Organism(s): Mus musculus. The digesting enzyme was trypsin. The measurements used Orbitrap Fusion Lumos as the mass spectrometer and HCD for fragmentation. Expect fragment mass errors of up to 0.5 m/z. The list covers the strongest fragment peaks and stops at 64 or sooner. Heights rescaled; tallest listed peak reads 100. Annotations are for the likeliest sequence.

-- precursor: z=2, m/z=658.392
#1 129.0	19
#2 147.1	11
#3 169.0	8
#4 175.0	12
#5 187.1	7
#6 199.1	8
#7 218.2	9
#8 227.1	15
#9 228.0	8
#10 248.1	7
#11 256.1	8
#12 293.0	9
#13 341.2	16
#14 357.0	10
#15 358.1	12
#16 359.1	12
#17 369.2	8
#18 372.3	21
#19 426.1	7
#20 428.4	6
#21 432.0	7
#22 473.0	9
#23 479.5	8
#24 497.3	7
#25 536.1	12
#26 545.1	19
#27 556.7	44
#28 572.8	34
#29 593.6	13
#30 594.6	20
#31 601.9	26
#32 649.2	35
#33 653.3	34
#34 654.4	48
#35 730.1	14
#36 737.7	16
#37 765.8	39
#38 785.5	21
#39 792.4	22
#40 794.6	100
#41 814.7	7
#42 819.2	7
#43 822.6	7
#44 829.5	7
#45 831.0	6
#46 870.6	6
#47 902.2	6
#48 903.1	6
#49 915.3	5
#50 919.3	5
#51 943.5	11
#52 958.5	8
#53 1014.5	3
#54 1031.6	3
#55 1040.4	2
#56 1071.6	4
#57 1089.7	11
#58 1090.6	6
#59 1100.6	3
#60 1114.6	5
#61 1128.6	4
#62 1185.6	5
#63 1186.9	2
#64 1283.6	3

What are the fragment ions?
147.1  y1
218.2  y2
473.0  y4
730.1  y6
829.5  y7
958.5  y8
1089.7  y9
545.1  y9(2+)
601.9  y10(2+)
227.1  b2
358.1  b3
129.0  y1-18
1071.6  y9-18
1185.6  y10-17
199.1  a2
649.2  precursor-18(2+)
1090.6  y9 13C

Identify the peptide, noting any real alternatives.
ILMEVEKVRAK
Confidence in the match: 99%
Close rivals: none